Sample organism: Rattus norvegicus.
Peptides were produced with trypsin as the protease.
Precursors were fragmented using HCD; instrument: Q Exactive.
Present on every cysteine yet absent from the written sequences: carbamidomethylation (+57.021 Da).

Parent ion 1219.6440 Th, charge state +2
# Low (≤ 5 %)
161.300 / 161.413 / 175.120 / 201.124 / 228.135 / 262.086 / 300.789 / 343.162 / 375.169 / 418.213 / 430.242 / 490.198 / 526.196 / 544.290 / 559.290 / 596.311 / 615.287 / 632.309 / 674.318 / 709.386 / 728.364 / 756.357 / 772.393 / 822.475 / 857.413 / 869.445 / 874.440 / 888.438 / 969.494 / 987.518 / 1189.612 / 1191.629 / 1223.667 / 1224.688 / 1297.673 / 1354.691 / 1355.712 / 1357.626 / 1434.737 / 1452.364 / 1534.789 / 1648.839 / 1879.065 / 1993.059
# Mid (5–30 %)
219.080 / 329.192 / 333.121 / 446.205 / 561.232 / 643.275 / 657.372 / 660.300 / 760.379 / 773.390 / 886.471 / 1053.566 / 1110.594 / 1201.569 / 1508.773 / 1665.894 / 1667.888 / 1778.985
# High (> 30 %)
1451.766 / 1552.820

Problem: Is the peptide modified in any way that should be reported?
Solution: Yes, the peptide has oxidation on M2.

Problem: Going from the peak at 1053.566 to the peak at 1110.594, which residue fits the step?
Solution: A residue mass of 57.021, that of glycine (G), matches the observed gap of 57.028.

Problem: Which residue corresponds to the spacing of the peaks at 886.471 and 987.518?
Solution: The distance between the peaks is 101.047, which fits the residue mass of threonine (T), 101.048.

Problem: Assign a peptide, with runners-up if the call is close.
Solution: AM(ox)NLDVLLTPMLGPALDLNTPGR (0.99)

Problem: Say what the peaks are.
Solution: 175.12 -> y1 | 329.19 -> y3 | 430.24 -> y4 | 544.29 -> y5 | 657.37 -> y6 | 772.39 -> y7 | 1053.57 -> y10 | 1110.59 -> y11 | 1223.67 -> y12 | 1354.69 -> y13 | 1451.77 -> y14 | 1552.82 -> y15 | 1665.89 -> y16 | 1778.99 -> y17 | 1993.06 -> y19 | 219.08 -> b2 | 333.12 -> b3 | 446.21 -> b4 | 561.23 -> b5 | 660.30 -> b6 | 773.39 -> b7 | 886.47 -> b8 | 987.52 -> b9 | 1434.74 -> y14-NH3 | 1534.79 -> y15-H2O | 643.28 -> b6-NH3 | 709.39 -> b7-CH4SO | 756.36 -> b7-NH3 | 822.48 -> b8-CH4SO | 869.45 -> b8-NH3 | 969.49 -> b9-H2O | 418.21 -> a4 | 632.31 -> a6 | 228.14 -> internal NL | 262.09 -> internal M(ox)N | 343.16 -> internal NLD | 375.17 -> internal M(ox)NL | 490.20 -> internal M(ox)NLD

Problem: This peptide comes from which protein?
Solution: Fatty-acid amide hydrolase 1 (Faah, P97612), residues 464 to 486.

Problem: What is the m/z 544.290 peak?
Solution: The peak at m/z 544.290 belongs to y5, i.e. the last 5 residues (NTPGR), charge 1+.

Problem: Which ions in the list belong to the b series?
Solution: b2, b3, b4, b5, b6, b7, b8 and b9.

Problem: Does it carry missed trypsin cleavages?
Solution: Missed cleavages: none.